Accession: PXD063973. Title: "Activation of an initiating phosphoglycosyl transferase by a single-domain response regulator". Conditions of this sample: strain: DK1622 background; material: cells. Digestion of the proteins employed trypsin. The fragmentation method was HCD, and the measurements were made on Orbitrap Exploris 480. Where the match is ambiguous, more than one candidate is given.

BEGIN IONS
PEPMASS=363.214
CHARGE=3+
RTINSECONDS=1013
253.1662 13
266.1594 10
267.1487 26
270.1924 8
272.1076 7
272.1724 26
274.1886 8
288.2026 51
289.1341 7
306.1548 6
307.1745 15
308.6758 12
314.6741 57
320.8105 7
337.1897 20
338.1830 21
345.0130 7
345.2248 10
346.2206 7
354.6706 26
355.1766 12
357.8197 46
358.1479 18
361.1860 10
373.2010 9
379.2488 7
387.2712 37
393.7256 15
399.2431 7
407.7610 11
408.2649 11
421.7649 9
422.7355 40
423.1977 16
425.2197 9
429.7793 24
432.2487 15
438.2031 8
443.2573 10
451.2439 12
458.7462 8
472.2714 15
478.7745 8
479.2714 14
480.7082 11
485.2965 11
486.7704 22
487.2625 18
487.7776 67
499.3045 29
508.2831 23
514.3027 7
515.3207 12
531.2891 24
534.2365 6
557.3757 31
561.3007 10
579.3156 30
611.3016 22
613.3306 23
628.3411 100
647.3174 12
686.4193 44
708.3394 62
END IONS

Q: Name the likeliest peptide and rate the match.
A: {"LC[+57.0215]KEGLVLR": "99%"}

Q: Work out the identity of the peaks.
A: [(288.2026, "y2+"), (387.2712, "y3+"), (557.3757, "y5+"), (686.4193, "y6+"), (407.7610, "y7++"), (487.7776, "y8++"), (270.1924, "y2-H2O+"), (399.2431, "y7-NH3++"), (478.7745, "y8-H2O++"), (408.2649, "y7++ iso1")]